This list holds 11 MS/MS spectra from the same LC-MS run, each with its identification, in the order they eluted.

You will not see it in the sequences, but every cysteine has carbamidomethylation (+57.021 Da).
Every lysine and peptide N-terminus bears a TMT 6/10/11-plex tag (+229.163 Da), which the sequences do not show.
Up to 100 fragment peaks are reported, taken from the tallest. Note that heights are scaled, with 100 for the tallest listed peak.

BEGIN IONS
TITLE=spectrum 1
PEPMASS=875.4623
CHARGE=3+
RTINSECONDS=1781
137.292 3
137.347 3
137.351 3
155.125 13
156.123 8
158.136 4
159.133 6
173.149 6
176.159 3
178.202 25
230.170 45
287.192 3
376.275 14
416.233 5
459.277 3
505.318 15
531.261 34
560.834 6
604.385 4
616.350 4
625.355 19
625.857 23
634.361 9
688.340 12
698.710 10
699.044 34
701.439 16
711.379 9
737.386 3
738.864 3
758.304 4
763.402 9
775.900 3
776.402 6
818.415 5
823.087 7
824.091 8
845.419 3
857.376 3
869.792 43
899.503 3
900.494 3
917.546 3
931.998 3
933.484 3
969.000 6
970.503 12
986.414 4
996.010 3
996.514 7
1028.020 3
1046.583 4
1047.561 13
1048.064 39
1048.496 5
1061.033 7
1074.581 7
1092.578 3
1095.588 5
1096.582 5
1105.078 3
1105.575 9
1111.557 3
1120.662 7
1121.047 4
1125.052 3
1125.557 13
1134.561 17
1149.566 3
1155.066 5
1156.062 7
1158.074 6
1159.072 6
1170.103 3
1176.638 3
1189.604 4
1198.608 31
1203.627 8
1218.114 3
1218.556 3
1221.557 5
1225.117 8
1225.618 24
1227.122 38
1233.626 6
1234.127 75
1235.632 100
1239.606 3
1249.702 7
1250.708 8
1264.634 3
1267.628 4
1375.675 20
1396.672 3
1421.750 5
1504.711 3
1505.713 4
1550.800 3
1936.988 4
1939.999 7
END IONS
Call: GEDGKEEGDEKEEEK
ID confidence: firm
Peak identities: 230.170: tag ion; 287.192: b1; 376.275: y1; 416.233: b2; 505.318: y2; 531.261: b3; 560.834: y5(2+); 616.350: y3-H2O; 625.355: y6(2+); 625.857: y6(2+) iso1; 634.361: y3; 688.340: b9(2+); 698.710: y12(3+); 711.379: y8(2+); 763.402: y4; 775.900: y9(2+); 869.792: p-NH3(3+); 996.010: b12(2+); 996.514: b12(2+) iso1; 1046.583: a6; 1047.561: y12(2+); 1074.581: b6; 1105.078: y13(2+); 1120.662: y5; 1125.052: b14(2+); 1203.627: b7; 1249.702: y6; 1250.708: y6 iso1; 1375.675: b9; 1421.750: y8; 1504.711: b10; 1505.713: b10 iso1; 1550.800: y9

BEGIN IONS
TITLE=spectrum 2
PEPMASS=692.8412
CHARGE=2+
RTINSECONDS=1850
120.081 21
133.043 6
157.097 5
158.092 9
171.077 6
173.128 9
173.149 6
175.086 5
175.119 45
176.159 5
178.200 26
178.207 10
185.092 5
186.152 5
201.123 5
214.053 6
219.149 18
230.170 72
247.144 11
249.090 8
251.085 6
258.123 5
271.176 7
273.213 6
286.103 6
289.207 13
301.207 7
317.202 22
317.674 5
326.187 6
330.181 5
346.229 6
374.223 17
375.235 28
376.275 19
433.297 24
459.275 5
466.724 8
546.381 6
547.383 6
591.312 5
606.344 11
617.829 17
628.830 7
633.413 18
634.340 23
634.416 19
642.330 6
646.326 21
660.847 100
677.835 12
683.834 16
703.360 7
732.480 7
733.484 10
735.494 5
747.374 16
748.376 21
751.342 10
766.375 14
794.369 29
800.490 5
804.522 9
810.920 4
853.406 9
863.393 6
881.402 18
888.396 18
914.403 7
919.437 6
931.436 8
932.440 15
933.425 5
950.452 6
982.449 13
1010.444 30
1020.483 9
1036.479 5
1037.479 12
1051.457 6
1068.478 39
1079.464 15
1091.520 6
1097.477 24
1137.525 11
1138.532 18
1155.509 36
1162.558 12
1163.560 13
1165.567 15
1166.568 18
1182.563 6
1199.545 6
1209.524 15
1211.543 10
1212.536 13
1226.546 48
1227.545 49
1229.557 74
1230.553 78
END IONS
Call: SGPYCSESIR
ID confidence: firm
Peak identities: 133.043: Imm-C(cam); 158.092: y1-NH3; 175.119: y1; 230.170: tag ion; 271.176: y2-NH3; 289.207: a1; 317.202: b1; 346.229: a2; 374.223: b2; 375.235: y3; 591.312: y5; 606.344: a4; 634.340: b4; 683.834: p-H2O(2+); 751.342: y6; 766.375: a5; 794.369: b5; 853.406: a6; 863.393: b6-H2O; 881.402: b6; 914.403: y7; 982.449: a7; 1010.444: b7; 1051.457: y9-NH3; 1068.478: y9; 1079.464: b8-H2O; 1097.477: b8

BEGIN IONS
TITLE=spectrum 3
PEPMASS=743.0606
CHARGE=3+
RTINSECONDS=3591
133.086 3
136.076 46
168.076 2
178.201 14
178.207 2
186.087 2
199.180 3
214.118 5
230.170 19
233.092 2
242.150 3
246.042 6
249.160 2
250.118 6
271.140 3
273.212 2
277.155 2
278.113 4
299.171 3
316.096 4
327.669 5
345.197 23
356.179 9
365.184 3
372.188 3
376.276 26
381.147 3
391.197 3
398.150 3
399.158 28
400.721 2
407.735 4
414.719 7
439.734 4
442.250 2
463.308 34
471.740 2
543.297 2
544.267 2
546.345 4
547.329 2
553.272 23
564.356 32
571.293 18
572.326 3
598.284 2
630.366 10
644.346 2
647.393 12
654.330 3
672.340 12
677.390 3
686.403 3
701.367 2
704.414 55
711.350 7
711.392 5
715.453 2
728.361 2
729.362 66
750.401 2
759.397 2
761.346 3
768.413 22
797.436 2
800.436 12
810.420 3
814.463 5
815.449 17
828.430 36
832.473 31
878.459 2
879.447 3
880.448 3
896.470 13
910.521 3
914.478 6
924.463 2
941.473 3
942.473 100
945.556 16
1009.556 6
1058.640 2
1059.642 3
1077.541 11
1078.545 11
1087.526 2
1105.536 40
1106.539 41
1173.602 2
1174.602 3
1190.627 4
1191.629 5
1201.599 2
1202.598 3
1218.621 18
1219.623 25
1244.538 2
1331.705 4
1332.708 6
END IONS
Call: DPETGVNYLIQGM[+15.9949]TSK
ID confidence: firm
Peak identities: 136.076: Imm-Y; 186.087: int(QG); 214.118: int(VN); 230.170: tag ion; 242.150: int(IQ); 249.160: int(YL-CO); 250.118: int(NY-CO); 271.140: int(GVN); 277.155: int(YL); 278.113: int(NY); 299.171: int(IQG); 345.197: b1; 372.188: int(TGVN); 376.276: y1; 391.197: int(NYL); 439.734: y6-H2O(2+); 442.250: b2; 463.308: y2; 543.297: a3; 546.345: y3-H2O; 547.329: y3-NH3; 564.356: y3; 571.293: b3; 598.284: int(PETGVN); 644.346: a4; 647.393: y4-CH4SO; 654.330: b4-H2O; 672.340: b4; 701.367: a5; 704.414: y5-CH4SO; 711.350: b5-H2O; 711.392: y4; 729.362: b5; 750.401: y5-H2O; 768.413: y5; 800.436: a6; 810.420: b6-H2O; 828.430: b6; 832.473: y6-CH4SO; 878.459: y6-H2O; 879.447: y6-NH3; 880.448: y6-NH3 iso1; 896.470: y6; 914.478: a7; 924.463: b7-H2O; 942.473: b7; 945.556: y7-CH4SO; 1009.556: y7; 1058.640: y8-CH4SO; 1077.541: a8; 1078.545: a8 iso1; 1087.526: b8-H2O; 1105.536: b8; 1106.539: b8 iso1; 1190.627: a9; 1191.629: a9 iso1; 1201.599: b9-NH3; 1202.598: b9-NH3 iso1; 1218.621: b9; 1219.623: b9 iso1; 1331.705: b10; 1332.708: b10 iso1

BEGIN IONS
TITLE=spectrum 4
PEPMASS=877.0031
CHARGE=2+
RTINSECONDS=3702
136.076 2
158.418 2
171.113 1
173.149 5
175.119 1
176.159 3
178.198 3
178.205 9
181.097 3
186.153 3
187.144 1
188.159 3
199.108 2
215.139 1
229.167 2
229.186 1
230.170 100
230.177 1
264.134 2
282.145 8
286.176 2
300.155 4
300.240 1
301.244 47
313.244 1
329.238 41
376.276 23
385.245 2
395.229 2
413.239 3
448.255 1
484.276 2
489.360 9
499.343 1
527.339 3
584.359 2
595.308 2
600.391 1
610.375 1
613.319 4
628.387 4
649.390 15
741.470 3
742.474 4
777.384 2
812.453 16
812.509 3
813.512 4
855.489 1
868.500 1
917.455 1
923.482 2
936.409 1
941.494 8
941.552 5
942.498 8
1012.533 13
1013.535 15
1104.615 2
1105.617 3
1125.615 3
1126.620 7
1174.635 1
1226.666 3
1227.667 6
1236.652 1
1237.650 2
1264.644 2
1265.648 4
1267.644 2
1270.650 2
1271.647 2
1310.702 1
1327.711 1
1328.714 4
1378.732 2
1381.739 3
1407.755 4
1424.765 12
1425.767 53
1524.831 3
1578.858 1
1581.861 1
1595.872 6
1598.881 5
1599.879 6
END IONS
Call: VPTTLAEYCIK
ID confidence: firm
Peak identities: 136.076: Imm-Y; 171.113: int(PT-CO); 181.097: int(PT-H2O); 187.144: int(TL-CO); 199.108: int(PT); 215.139: int(TL); 230.170: tag ion; 282.145: int(PTT-H2O); 286.176: int(TLA); 300.155: int(PTT); 301.244: a1; 329.238: b1; 376.276: y1; 413.239: int(PTTL); 484.276: int(PTTLA); 489.360: y2; 499.343: a3; 527.339: b3; 600.391: a4; 610.375: b4-H2O; 613.319: int(PTTLAE); 628.387: b4; 649.390: y3; 741.470: b5; 812.453: y4; 812.509: b6; 923.482: y5-H2O; 941.494: y5; 941.552: b7; 942.498: y5 iso1; 1012.533: y6; 1013.535: y6 iso1; 1104.615: b8; 1125.615: y7; 1226.666: y8; 1236.652: a9; 1237.650: a9 iso1; 1264.644: b9; 1327.711: y9; 1424.765: y10

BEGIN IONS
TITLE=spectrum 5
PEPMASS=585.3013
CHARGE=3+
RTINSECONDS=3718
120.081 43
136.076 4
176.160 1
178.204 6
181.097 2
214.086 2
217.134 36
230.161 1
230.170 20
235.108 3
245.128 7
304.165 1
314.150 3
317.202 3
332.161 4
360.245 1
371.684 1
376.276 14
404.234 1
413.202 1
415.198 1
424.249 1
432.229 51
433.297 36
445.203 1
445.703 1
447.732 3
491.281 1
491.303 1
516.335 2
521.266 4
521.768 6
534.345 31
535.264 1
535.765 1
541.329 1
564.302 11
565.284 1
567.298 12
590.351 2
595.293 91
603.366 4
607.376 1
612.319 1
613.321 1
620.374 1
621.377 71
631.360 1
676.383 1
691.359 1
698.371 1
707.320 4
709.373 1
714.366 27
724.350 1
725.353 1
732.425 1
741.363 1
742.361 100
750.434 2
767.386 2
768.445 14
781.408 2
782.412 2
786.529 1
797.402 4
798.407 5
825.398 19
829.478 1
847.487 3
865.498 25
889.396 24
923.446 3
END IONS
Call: SDYFM[+15.9949]PFSTGK
ID confidence: firm
Peak identities: 120.081: Imm-F; 136.076: Imm-Y; 217.134: int(PF-CO); 230.170: tag ion; 235.108: int(FS); 245.128: int(PF); 314.150: int(PFS-H2O); 317.202: b1; 332.161: int(PFS); 376.276: y1; 404.234: a2; 424.249: y6-H2O(2+); 432.229: b2; 433.297: y2; 516.335: y3-H2O; 534.345: y3; 567.298: a3; 595.293: b3; 603.366: y4-H2O; 621.377: y4; 714.366: a4; 724.350: b4-H2O; 742.361: b4; 750.434: y5-H2O; 768.445: y5; 825.398: b5-CH4SO; 847.487: y6-H2O; 865.498: y6; 889.396: b5

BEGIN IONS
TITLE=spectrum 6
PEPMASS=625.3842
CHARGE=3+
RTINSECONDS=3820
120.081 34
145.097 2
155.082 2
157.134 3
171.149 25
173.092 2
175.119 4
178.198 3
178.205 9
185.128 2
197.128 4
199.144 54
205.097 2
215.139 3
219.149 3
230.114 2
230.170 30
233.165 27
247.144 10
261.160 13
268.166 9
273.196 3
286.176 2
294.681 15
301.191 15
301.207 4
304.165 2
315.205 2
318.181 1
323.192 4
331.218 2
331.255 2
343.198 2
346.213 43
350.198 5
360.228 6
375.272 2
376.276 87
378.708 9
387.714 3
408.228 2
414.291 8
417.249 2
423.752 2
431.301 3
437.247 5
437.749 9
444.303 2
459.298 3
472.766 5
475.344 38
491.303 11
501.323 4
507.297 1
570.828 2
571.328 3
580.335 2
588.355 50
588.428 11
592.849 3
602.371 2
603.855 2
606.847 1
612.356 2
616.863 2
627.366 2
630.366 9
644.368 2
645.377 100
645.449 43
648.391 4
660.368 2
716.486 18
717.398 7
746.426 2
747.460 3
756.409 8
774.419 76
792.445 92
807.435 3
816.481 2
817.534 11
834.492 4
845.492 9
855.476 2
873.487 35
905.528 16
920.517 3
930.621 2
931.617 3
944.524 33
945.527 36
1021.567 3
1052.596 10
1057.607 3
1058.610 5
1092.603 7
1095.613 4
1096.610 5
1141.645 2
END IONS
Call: AISESGVALTAGLVK
ID confidence: firm
Peak identities: 230.114: int(TAG); 230.170: tag ion; 268.166: int(ALT-H2O); 286.176: int(ALT); 301.207: b1; 343.198: int(LTAG); 376.276: y1; 414.291: b2; 475.344: y2; 501.323: b3; 588.428: y3; 602.371: a4; 612.356: b4-H2O; 630.366: b4; 645.449: y4; 716.486: y5; 717.398: b5; 746.426: a6; 756.409: b6-H2O; 774.419: b6; 817.534: y6; 845.492: a7; 855.476: b7-H2O; 873.487: b7; 930.621: y7; 944.524: b8; 945.527: b8 iso1; 1057.607: b9

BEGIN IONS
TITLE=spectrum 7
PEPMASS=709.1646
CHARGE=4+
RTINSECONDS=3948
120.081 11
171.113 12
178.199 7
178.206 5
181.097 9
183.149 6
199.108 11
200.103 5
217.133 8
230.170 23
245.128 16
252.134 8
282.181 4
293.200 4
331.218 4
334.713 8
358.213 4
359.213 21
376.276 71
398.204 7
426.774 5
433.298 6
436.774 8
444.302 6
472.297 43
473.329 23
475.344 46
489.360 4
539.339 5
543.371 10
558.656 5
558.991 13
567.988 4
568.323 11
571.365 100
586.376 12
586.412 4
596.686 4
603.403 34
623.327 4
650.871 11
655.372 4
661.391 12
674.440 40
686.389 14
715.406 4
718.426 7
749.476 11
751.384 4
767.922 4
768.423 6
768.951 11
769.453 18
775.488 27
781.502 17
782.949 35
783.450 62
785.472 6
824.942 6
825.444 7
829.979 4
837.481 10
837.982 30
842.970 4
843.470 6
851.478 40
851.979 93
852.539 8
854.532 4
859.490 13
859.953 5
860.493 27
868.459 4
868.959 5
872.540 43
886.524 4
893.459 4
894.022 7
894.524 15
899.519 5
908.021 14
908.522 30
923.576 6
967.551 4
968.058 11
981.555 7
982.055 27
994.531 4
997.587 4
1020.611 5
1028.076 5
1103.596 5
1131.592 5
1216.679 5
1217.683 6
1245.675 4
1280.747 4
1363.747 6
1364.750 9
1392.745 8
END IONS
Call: ELVPIAAQLDREHLFPTAQVK
ID confidence: firm
Peak identities: 120.081: Imm-F; 171.113: int(PT-CO); 181.097: int(PT-H2O); 199.108: int(PT); 200.103: int(AQ); 217.133: int(FP-CO); 230.170: tag ion; 245.128: int(FP); 282.181: int(PIA); 331.218: a1; 358.213: int(LFP); 359.213: b1; 376.276: y1; 398.204: int(PTAQ); 436.774: y6(2+); 444.302: a2; 472.297: b2; 475.344: y2; 543.371: a3; 567.988: b13(3+); 571.365: b3; 586.376: y3-NH3; 603.403: y3; 674.440: y4; 718.426: b11(2+); 768.951: y11-H2O(2+); 769.453: y11-H2O(2+) iso1; 775.488: y5; 781.502: b5; 782.949: b12(2+); 783.450: b12(2+) iso1; 842.970: b13-NH3(2+); 843.470: b13-NH3(2+) iso1; 851.478: b13(2+); 852.539: b6; 854.532: y6-H2O; 872.540: y6; 908.021: b14(2+); 923.576: b7; 981.555: b15(2+)

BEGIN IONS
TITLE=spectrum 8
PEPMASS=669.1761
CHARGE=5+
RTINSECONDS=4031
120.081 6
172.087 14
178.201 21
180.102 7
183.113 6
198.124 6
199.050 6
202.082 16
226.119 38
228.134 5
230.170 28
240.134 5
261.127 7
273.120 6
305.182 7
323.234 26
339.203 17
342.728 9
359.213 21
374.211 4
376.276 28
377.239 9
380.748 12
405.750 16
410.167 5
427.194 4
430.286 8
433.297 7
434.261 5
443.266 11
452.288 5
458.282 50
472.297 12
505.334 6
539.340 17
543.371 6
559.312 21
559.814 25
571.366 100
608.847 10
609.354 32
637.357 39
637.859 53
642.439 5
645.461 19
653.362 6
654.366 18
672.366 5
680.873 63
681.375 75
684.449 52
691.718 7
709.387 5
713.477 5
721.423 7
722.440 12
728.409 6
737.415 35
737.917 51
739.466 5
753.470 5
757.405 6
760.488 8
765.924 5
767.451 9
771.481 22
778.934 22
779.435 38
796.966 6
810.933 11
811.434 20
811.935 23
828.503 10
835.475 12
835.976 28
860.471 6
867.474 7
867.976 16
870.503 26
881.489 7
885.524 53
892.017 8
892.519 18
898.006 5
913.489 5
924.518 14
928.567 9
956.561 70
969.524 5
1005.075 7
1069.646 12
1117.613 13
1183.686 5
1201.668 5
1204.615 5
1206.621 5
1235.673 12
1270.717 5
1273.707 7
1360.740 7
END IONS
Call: EVILSGGAINSPQLLM[+15.9949]LSGVGNADDLRK
ID confidence: firm
Peak identities: 198.124: int(PQ-CO); 202.082: int(NS); 226.119: int(PQ); 228.134: int(IN); 230.170: tag ion; 261.127: int(LM[+15.9949]); 273.120: int(SGGA); 323.234: y3(2+); 339.203: int(PQL); 359.213: b1; 374.211: int(LLM[+15.9949]); 376.276: y1; 380.748: y4(2+); 427.194: int(NSPQ); 430.286: a2; 452.288: int(PQLL); 458.282: b2; 543.371: a3; 559.312: y8(2+); 559.814: y8(2+) iso1; 571.366: b3; 608.847: y9(2+); 637.357: y10(2+); 637.859: y10(2+) iso1; 645.461: y3; 672.366: y11-NH3(2+); 680.873: y11(2+); 681.375: y11(2+) iso1; 684.449: b4; 728.409: y12-H2O(2+); 737.415: y12(2+); 737.917: y12(2+) iso1; 753.470: b5-H2O; 760.488: y4; 771.481: b5; 778.934: y13-CH4SO(2+); 779.435: y13-CH4SO(2+) iso1; 810.933: y13(2+); 811.434: y13(2+) iso1; 811.935: y13(2+) iso2; 828.503: b6; 835.475: y14-CH4SO(2+); 867.474: y14(2+); 885.524: b7; 928.567: a8; 956.561: b8; 1069.646: b9; 1117.613: y8; 1183.686: b10; 1270.717: b11; 1273.707: y10; 1360.740: y11

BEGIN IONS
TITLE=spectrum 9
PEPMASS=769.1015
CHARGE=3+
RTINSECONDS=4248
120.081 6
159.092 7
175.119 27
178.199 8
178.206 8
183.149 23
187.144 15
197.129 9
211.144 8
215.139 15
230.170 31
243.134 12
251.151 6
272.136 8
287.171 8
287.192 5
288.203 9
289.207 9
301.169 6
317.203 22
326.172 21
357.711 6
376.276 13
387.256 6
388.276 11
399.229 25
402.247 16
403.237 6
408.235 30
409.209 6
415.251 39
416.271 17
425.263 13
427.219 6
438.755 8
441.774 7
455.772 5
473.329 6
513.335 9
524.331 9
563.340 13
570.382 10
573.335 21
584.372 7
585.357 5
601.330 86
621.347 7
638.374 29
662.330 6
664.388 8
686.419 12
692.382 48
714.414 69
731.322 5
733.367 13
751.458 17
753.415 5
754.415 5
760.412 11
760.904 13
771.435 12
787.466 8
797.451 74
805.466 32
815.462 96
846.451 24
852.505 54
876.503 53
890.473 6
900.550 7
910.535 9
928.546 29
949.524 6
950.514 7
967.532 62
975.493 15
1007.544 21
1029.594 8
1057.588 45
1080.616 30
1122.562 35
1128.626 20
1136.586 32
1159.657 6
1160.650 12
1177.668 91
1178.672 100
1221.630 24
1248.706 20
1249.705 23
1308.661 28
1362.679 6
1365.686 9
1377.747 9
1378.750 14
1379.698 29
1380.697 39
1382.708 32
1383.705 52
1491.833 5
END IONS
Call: GQWLTLEAPLDTINVHLR
ID confidence: firm
Peak identities: 159.092: Imm-W; 175.119: y1; 183.149: int(PL-CO); 187.144: int(LT-CO); 197.129: int(LT-H2O); 211.144: int(PL); 215.139: int(LT); 230.170: tag ion; 243.134: int(LE); 251.151: int(HL); 287.192: b1; 288.203: y2; 326.172: int(PLD); 387.256: a2; 408.235: y3-NH3; 415.251: b2; 425.263: y3; 427.219: int(PLDT); 524.331: y4; 573.335: a3; 601.330: b3; 621.347: y5-NH3; 638.374: y5; 686.419: a4; 714.414: b4; 751.458: y6; 787.466: a5; 797.451: b5-H2O; 815.462: b5; 852.505: y7; 900.550: a6; 910.535: b6-H2O; 928.546: b6; 949.524: y8-H2O; 950.514: y8-NH3; 967.532: y8; 1029.594: a7; 1057.588: b7; 1080.616: y9; 1128.626: b8; 1159.657: y10-H2O; 1160.650: y10-NH3; 1177.668: y10; 1178.672: y10 iso1; 1248.706: y11; 1249.705: y11 iso1; 1377.747: y12; 1378.750: y12 iso1

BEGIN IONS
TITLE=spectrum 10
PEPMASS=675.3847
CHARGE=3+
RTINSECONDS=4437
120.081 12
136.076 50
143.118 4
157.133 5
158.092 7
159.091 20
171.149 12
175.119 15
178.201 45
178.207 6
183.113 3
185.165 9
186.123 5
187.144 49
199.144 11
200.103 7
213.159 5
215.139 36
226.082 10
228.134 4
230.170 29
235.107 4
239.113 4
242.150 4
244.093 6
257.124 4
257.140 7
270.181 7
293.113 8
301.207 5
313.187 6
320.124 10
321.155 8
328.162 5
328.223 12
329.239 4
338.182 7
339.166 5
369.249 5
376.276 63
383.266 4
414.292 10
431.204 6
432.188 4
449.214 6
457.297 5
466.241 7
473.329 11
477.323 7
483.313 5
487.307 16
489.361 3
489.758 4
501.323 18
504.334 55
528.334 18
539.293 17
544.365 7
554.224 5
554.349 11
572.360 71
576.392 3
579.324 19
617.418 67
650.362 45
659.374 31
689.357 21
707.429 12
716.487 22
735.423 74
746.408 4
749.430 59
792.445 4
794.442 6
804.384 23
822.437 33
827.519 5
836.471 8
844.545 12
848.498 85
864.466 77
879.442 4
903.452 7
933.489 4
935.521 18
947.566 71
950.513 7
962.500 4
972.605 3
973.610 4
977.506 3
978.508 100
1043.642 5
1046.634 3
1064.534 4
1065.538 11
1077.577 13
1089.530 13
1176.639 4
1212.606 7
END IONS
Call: ALSAYENVVVVAIQYR
ID confidence: firm
Peak identities: 136.076: Imm-Y; 158.092: y1-NH3; 171.149: int(VV-CO); 175.119: y1; 199.144: int(VV); 226.082: int(EN-H2O); 230.170: tag ion; 235.107: int(AY); 242.150: int(IQ); 244.093: int(EN); 270.181: int(VVA); 293.113: int(YE); 301.207: b1; 313.187: int(NVV); 321.155: y2-NH3; 338.182: y2; 369.249: int(VVVA); 383.266: int(VVAI); 414.292: b2; 449.214: y3-NH3; 466.241: y3; 473.329: a3; 483.313: b3-H2O; 501.323: b3; 544.365: a4; 554.349: b4-H2O; 572.360: b4; 579.324: y4; 650.362: y5; 707.429: a5; 735.423: b5; 749.430: y6; 836.471: a6; 848.498: y7; 864.466: b6; 947.566: y8; 950.513: a7; 978.508: b7; 1046.634: y9; 1077.577: b8; 1176.639: b9

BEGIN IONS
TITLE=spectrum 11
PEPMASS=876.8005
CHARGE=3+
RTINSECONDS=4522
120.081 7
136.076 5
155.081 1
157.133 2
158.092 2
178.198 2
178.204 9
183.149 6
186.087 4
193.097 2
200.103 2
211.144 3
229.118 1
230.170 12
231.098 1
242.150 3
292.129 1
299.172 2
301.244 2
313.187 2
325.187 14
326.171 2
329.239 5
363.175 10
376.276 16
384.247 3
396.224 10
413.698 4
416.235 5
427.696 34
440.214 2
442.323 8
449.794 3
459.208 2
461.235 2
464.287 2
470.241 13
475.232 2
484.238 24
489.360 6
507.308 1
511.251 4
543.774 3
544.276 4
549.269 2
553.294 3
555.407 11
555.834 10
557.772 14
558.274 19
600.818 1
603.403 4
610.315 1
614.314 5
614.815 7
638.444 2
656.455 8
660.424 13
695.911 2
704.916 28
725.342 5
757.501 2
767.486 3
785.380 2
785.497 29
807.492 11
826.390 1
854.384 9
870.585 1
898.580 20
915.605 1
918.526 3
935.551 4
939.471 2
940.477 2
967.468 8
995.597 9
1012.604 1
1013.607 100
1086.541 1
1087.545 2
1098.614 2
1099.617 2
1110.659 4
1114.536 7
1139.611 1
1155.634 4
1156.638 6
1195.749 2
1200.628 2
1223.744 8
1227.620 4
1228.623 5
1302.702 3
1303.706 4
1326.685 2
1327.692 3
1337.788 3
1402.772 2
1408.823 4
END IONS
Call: ADHGDEIFLVFGYQFGNIK
ID confidence: firm
Peak identities: 120.081: Imm-F; 136.076: Imm-Y; 230.170: tag ion; 363.175: b5(2+); 376.276: y1; 416.235: b2; 427.696: b6(2+); 475.232: b7-H2O(2+); 484.238: b7(2+); 489.360: y2; 553.294: b3; 557.772: b8(2+); 558.274: b8(2+) iso1; 603.403: y3; 610.315: b4; 614.314: b9(2+); 614.815: b9(2+) iso1; 660.424: y4; 725.342: b5; 807.492: y5; 826.390: a6; 854.384: b6; 918.526: y6-NH3; 935.551: y6; 939.471: a7; 967.468: b7; 1086.541: a8; 1087.545: a8 iso1; 1098.614: y7; 1099.617: y7 iso1; 1114.536: b8; 1155.634: y8; 1227.620: b9; 1228.623: b9 iso1; 1302.702: y9; 1303.706: y9 iso1; 1326.685: b10

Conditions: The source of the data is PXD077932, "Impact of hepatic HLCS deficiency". The sample was prepared from Mus musculus. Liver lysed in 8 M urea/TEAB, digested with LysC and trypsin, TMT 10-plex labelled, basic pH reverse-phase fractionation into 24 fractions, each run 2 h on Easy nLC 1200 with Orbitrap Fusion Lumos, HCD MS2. Recorded for this sample: run type: fraction series; material: liver; genotype: Hlcs floxed; time: 24 h fasted; tmt mix: eGFP-injected control and iCre-injected Hlcs liver knockout; fraction: 10. Enzyme: trypsin. Tandem mass spectra were obtained on Orbitrap Fusion Lumos by means of HCD fragmentation.